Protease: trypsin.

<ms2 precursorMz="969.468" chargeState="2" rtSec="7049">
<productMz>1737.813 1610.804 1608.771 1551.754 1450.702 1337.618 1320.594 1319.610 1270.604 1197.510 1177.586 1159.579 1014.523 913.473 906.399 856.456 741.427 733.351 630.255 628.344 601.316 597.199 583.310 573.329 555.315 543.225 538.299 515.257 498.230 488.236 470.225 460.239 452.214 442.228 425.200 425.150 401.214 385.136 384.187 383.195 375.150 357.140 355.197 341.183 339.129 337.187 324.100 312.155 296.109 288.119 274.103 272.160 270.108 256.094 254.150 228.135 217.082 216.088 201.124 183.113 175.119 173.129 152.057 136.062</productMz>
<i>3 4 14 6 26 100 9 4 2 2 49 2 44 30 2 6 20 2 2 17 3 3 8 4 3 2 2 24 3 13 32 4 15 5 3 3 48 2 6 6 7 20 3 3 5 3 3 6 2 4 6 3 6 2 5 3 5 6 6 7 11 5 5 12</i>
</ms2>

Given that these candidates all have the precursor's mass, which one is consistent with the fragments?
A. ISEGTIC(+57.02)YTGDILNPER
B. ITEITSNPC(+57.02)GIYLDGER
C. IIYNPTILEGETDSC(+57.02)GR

Choice A, ISEGTIC(+57.02)YTGDILNPER.

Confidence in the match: high, 99%
Assigned peaks: {"y1": 175.119, "y3": 401.214, "y4": 515.257, "y5": 628.344, "y6": 741.427, "y7": 856.456, "y8": 913.473, "y9": 1014.523, "y10": 1177.586, "y11": 1337.618, "y12": 1450.702, "y13": 1551.754, "y14": 1608.771, "y15": 1737.813, "b2": 201.124, "b5": 488.236, "b6": 601.316, "b11": 1197.510, "y3-NH3": 384.187, "y4-NH3": 498.230, "y10-H2O": 1159.579, "y11-H2O": 1319.610, "y11-NH3": 1320.594, "b2-H2O": 183.113, "b3-H2O": 312.155, "b5-H2O": 470.225, "b6-H2O": 583.310, "b8-H2O": 906.399, "a2": 173.129, "a5": 460.239, "a6": 573.329, "int. SE": 217.082, "int. LN": 228.135, "int. GTI-H2O": 254.150, "int. SEG-H2O": 256.094, "int. EGT-H2O": 270.108, "int. GTI": 272.160, "int. SEG": 274.103, "int. EGT": 288.119, "int. C(+57.02)Y-CO": 296.109, "int. C(+57.02)Y": 324.100, "int. SEGT": 375.150, "int. C(+57.02)YT": 425.150}